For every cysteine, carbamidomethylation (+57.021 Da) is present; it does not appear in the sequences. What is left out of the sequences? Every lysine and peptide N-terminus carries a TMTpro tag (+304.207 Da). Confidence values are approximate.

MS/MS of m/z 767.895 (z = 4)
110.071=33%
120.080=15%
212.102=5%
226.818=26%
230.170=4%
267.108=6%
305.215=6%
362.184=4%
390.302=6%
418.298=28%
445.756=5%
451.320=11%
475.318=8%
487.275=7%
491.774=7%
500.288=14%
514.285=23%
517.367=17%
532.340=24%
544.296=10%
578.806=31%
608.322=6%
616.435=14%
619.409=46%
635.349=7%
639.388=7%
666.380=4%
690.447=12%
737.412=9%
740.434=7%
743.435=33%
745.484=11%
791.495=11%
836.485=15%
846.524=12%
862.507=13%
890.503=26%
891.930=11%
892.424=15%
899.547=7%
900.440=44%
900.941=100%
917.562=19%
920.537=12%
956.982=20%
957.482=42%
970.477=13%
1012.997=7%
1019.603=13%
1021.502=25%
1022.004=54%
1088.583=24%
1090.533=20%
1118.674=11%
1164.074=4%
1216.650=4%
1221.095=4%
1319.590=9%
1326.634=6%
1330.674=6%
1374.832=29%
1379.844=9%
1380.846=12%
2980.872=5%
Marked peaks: {"y10": 1319.590, "y14^2": 900.440, "y15^2 +I": 956.982, "y16^2 +E": 1021.502, "b1 +L": 418.298, "b2 +G": 475.318, "b3 +G": 532.340, "b5 +PN": 743.435, "b6 +F": 890.503, "b7^2 +H": 514.285, "b8^2 +E": 578.806, "b9^2 +I": 635.349, "y14-17^2": 891.930, "y16-17^2": 1012.997, "a1": 390.302, "a6": 862.507, "internal-GGP": 212.102, "imm H": 110.071, "imm F": 120.080, "tag ion": 305.215, "y14-17^2 M+1": 892.424, "y15^2 M+1": 957.482, "y16^2 M+1": 1022.004}
Match: LGGPNFHEIPINRPTCPYHNFQR
Confidence: 0.90
Other candidates: n/a
Molecular formula: C132[13C]7H207N39[15N]2O36S; Backbone bonds with an ion: 9 of 22; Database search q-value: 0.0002; Measured neutral mass: 3067.551 Da; Residues the ladder does not order: P4-N5, P10-R13, P14-R23
Likely also present: LVVETAPAK (2+), giving y1 451.320, b2 517.367, b3 616.435, y3 619.409, y4 690.447, y5 791.495, b5 846.524, b6 917.562, y6 920.537, y7 1019.603, y8 1118.674

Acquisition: Digestion of the proteins employed trypsin. Tandem mass spectra were obtained on Orbitrap Fusion Lumos.